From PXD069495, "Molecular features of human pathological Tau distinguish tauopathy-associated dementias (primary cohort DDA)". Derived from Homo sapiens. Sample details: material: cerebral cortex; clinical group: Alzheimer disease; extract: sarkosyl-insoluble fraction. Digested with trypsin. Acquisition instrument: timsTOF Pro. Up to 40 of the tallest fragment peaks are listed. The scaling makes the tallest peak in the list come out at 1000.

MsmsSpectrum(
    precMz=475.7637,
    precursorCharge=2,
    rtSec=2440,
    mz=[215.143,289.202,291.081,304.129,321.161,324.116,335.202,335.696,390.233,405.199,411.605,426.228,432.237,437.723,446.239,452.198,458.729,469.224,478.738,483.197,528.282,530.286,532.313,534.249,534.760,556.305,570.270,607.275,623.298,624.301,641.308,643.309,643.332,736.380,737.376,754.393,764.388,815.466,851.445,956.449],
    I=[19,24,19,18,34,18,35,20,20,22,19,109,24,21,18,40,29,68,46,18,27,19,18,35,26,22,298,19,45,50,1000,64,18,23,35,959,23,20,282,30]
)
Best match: VPLATYMR
ID confidence: 99%
Other candidates: none
Monoisotopic mass: 949.5055 Da | Precursor error: +7.7 ppm | Backbone bonds with an ion: 5 of 7 | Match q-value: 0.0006 | From protein: Large ribosomal subunit protein eL21 (RPL21, P46778) | Location: 25-32 | Measured neutral mass: 949.513 Da | Residues whose order the peaks leave open: Y6-R8
Fragment annotation: 321.161 [y5(2+)]; 426.228 [y7(2+)]; 452.198 [y3-NH3]; 469.224 [y3]; 570.270 [y4]; 623.298 [y5-H2O]; 641.308 [y5]; 736.380 [y6-H2O]; 737.376 [y6-NH3]; 754.393 [y6]; 851.445 [y7]